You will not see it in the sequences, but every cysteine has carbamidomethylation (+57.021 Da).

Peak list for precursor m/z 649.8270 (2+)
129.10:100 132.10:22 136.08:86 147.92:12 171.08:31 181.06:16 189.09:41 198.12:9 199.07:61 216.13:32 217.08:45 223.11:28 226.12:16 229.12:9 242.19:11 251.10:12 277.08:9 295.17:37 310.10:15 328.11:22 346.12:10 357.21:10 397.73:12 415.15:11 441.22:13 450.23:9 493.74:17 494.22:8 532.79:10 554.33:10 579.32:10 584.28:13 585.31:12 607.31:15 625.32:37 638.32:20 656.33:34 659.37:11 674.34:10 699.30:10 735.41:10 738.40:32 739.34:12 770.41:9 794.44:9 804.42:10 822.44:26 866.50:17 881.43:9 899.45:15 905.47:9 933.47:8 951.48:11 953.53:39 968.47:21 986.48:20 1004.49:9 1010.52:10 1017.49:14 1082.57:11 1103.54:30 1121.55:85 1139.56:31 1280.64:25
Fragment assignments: 132.10 [y1]; 136.08 [imm(Y)]; 189.09 [a2]; 198.12 [internal-SK-H2O]; 199.07 [b2-H2O]; 216.13 [internal-SK]; 217.08 [b2]; 223.11 [internal-SY-CO]; 242.19 [internal-KL]; 251.10 [internal-SY]; 295.17 [y2]; 328.11 [b3-H2O]; 346.12 [b3]; 357.21 [internal-LKD]; 415.15 [b4-H2O]; 450.23 [b8-H2O^2]; 493.74 [b9-H2O^2]; 494.22 [internal-KDSY]; 532.79 [y9-H2O^2]; 584.28 [b10^2]; 585.31 [y10^2]; 607.31 [y5-H2O]; 625.32 [y5]; 656.33 [b6-H2O]; 674.34 [b6]; 738.40 [y6]; 866.50 [y7]; 899.45 [b8-H2O]; 953.53 [y8]; 986.48 [b9-H2O]; 1004.49 [b9]; 1082.57 [y9]
Call: ESESKLKDSYL (high)
Chemical formula: C56H91N13O22 | Monoisotopic mass: 1297.6402 Da | Error: -0.5 ppm | Intensity explained: 55% | Protein: Protein disulfide-isomerase (pdi-3, G5ED07) | Protein's organism: Caenorhabditis elegans | Observed mass: 1297.639 Da | Order not shown by the fragments: K7-S9

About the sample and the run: Species: Caenorhabditis elegans. The peptides result from digestion with chymotrypsin.